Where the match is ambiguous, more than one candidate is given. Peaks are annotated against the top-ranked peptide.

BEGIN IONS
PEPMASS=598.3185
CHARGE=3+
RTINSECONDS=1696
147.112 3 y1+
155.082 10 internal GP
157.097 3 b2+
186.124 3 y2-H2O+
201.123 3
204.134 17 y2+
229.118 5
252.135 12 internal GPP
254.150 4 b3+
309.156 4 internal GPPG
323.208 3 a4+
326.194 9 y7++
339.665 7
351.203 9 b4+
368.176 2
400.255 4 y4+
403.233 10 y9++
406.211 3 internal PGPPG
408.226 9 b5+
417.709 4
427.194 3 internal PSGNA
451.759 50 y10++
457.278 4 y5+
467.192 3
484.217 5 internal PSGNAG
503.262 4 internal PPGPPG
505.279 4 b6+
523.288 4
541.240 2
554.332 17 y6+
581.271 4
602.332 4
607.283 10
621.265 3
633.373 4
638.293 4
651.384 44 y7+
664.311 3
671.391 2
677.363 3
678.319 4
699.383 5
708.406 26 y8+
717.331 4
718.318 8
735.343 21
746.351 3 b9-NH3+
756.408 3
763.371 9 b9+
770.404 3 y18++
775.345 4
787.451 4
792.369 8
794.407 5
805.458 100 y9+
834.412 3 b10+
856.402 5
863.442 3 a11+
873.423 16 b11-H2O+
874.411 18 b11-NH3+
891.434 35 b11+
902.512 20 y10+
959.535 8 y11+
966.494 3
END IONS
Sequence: VGPPGPSGNAGPPGPPGPVGK
How sure: 99%
Alternatives: -
Modified residues: none | Molecular formula: C80H125N23O24 | Calculated mass: 1791.9268 Da | Precursor error: +3.8 ppm | Bonds covered: 16 of 20 | From protein: Collagen alpha-1(I) chain (Col1a1, P11087) | Residues: 872-892 | Protein's organism: Mus musculus | Neutral mass: 1791.934 Da

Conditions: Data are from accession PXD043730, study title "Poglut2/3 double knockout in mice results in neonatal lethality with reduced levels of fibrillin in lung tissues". Species: Mus musculus. Digestion of the proteins employed trypsin. How were the spectra acquired? On Q Exactive, using HCD.